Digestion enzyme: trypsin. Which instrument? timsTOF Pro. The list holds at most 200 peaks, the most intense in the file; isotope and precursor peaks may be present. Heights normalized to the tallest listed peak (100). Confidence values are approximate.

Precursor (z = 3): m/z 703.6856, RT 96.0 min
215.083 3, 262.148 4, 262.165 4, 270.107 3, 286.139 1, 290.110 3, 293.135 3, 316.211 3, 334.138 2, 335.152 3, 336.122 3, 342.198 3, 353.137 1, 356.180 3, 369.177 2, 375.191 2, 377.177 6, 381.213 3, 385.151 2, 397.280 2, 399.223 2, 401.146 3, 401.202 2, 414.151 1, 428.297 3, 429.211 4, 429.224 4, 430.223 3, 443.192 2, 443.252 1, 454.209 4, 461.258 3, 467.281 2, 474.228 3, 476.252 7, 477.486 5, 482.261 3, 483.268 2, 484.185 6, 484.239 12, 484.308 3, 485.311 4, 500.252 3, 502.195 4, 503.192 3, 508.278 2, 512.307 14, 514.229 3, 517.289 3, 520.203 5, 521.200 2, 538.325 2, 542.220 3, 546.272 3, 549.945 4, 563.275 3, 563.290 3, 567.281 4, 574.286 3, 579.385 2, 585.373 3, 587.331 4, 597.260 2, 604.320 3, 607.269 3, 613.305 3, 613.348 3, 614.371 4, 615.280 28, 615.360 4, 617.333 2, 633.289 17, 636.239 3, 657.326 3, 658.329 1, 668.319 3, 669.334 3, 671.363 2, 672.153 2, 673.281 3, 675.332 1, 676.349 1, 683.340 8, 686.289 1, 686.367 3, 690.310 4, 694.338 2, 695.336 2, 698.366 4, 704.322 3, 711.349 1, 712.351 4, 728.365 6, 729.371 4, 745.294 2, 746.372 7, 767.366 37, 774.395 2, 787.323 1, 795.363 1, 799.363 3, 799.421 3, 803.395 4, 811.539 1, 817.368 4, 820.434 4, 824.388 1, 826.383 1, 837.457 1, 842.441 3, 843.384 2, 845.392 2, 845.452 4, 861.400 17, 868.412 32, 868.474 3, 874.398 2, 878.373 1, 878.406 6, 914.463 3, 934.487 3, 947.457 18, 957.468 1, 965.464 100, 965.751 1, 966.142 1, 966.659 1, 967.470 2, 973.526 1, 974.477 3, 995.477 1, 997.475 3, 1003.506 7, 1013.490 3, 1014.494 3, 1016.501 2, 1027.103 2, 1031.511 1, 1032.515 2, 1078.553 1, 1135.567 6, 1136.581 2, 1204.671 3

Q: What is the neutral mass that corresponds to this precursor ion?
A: First m/z − 1.00728, then × 3: 2108.035 Da.

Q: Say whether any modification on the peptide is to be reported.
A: Modifications to report: none.

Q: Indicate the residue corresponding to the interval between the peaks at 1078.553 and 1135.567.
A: Taking the difference yields 57.014, in agreement with glycine (G), residue mass 57.021.

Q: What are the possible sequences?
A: DATMTILDIGIPTGFSVDSR
Match confidence: almost certain, 99%
Alternatives: none in contention

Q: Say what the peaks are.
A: 262.15: y2 | 270.11: b3-18 | 286.14: DIG internal | 342.20: ILD internal | 377.18: y3 | 399.22: LDIG internal | 401.15: b4-18 | 443.25: TILD internal | 474.23: y9-18^2 | 502.20: b5-18 | 520.20: b5 | 563.28: y5 | 615.28: b6-18 | 633.29: b6 | 728.37: b7-18 | 729.37: b7-18 isotope | 746.37: b7 | 767.37: y7 | 843.38: b8-18 | 861.40: b8 | 868.41: y8 | 947.46: y9-18 | 965.46: y9 | 974.48: b9 | 1003.51: a10 | 1013.49: b10-18 | 1014.49: b10-18 isotope | 1031.51: b10 | 1078.55: y10 | 1135.57: y11

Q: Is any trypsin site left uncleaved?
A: None present.

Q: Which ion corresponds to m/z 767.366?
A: m/z 767.366 is assigned as y7, that is, the last 7 residues (GFSVDSR), charge 1+.

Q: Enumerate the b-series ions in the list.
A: b5, b6, b7, b8, b9 and b10.

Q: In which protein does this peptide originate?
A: Complement C3-like (A0A8C1WWL9, Cyprinus carpio), residues 1392 to 1411 (other genes whose proteins hold it: 19).